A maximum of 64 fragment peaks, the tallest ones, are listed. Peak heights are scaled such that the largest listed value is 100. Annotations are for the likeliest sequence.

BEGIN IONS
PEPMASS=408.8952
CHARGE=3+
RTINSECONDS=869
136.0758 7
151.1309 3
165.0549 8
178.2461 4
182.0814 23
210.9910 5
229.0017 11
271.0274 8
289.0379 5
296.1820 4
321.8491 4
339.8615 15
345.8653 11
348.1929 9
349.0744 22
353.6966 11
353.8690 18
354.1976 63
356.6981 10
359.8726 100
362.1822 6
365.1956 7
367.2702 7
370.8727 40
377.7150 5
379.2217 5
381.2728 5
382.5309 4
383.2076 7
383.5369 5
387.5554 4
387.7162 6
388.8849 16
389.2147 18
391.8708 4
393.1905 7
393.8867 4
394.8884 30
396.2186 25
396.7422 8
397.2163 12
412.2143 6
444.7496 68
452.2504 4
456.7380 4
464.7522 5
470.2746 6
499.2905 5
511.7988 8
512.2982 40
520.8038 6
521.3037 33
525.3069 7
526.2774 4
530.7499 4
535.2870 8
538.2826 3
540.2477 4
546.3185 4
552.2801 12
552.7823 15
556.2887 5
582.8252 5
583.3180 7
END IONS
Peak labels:
mz,ion
556.2887,y(4)
356.6981,y(5) 2+
456.7380,y(7) 2+
452.2504,b(7) 2+
412.2143,y(6)-H2O 2+
526.2774,y(8)-NH3 2+
296.1820,b(2)-NH3
521.3037,b(8)-H2O 2+
136.0758,Imm-Y
Candidates, best first:
* RRAERAYRF (prob. 0.90)
Calculated mass: 1223.6636 Da; Precursor mass error: +0.2 ppm; Matched intensity: 9%; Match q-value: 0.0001; Source protein: NACHT, LRR and PYD domains-containing protein 6 (NLRP6, P59044); Residues: 366-374; Taxon: Homo sapiens; Observed mass: 1223.664 Da; Residues whose order the peaks leave open: A3-E4, A6-Y7, R8-F9

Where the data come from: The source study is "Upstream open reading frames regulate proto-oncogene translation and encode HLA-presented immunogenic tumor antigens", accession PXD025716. The origin of the sample is Homo sapiens. Sample details: material: CD34-enriched hematopoietic progenitor cells from mobilized blood; clinical group: benign (no hematological malignancy); extract: HLA class I peptides (W6/32 immunoaffinity); method: nano-LC-MS/MS, Orbitrap Fusion Lumos, CID, positive. The samples were not digested with a protease. The data were collected using CID fragmentation.